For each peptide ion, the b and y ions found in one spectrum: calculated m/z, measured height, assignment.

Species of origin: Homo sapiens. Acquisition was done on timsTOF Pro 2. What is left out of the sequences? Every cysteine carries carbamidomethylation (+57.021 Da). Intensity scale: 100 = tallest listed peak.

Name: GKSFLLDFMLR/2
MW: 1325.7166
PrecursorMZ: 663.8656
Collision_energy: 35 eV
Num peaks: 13
186.124 51 b2
273.156 58 b3
288.203 14 y2
419.243 35 y3
420.224 53 b4
533.308 11 b5
566.312 100 y4
681.339 69 y5
794.423 52 y6
907.507 88 y7
908.488 21 b8
1054.575 10 y8
1141.607 99 y9

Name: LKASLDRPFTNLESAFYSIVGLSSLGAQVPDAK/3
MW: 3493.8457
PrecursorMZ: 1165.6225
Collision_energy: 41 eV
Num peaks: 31
333.177 23 y3
430.230 100 y4
529.298 69 y5
628.366 38 b6
657.357 61 y6
671.372 36 y14++
728.394 16 y7
785.415 80 y8
822.441 84 b15++
898.499 17 y9
977.507 100 b17++
985.531 19 y10
1021.023 16 b18++
1072.563 78 y11
1077.565 94 b19++
1127.099 17 b20++
1185.647 17 y12
1212.152 70 b22++
1242.669 16 y13
1243.679 17 b11
1255.668 70 b23++
1299.184 41 b24++
1307.674 53 y25++
1355.726 39 b25++
1356.200 88 y26++
1356.763 73 b12
1454.821 17 y15
1483.785 36 b28++
1485.806 34 b13
1533.319 75 b29++
1639.359 53 b31++

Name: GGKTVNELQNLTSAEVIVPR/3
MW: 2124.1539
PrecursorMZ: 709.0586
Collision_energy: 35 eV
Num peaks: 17
371.240 31 y3
435.756 13 y8++
443.261 24 b5
484.324 57 y4
521.270 28 b10++
557.304 13 b6
577.812 31 b11++
583.393 49 y5
628.336 51 b12++
671.852 91 b13++
712.435 26 y6
783.472 70 y7
799.431 44 b8
870.504 100 y8
927.502 24 b18++
971.552 30 y9
1041.532 72 b10

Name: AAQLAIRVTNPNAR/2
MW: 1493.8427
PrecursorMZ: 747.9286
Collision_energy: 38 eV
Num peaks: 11
360.199 53 y3
384.224 56 b4
455.261 40 b5
457.252 67 y4
568.345 44 b6
571.295 85 y5
672.342 22 y6
924.562 56 b9
1038.605 53 b10
1040.596 38 y9
1111.633 100 y10

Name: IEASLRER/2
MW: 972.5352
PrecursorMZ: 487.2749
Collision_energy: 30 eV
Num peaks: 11
243.134 45 b2
304.162 36 y2
314.171 79 b3
401.203 100 b4
460.263 29 y3
573.347 71 y4
660.379 53 y5
670.388 71 b6
731.416 54 y6
799.431 33 b7
860.458 53 y7

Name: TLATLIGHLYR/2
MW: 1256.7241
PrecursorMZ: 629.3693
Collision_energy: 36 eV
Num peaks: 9
286.176 51 b3
451.266 49 y3
588.325 94 y4
645.347 100 y5
758.431 28 y6
871.515 42 y7
920.556 26 b9
972.562 43 y8
1043.600 45 y9

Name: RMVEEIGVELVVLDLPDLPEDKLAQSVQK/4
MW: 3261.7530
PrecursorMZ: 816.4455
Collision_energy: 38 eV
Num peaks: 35
387.217 38 b3
387.229 30 y7++
457.742 30 b8++
508.790 30 y9++
516.260 54 b4
522.263 51 b9++
573.312 8 y10++
578.805 18 b10++
589.330 20 y5
621.838 72 y11++
628.339 22 b11++
645.302 100 b5
660.367 21 y6
677.874 27 b12++
678.380 29 y12++
758.387 55 b6
773.452 21 y7
784.420 32 y14++
815.408 41 b7
898.475 71 y16++
901.547 9 y8
914.476 23 b8
955.017 41 y17++
1004.552 32 y18++
1043.519 11 b9
1054.086 47 y19++
1145.616 9 y10
1156.603 41 b10
1175.149 16 y21++
1224.683 9 y22++
1242.669 27 y11
1255.672 27 b11
1354.740 8 b12
1355.753 30 y12
1567.833 10 y14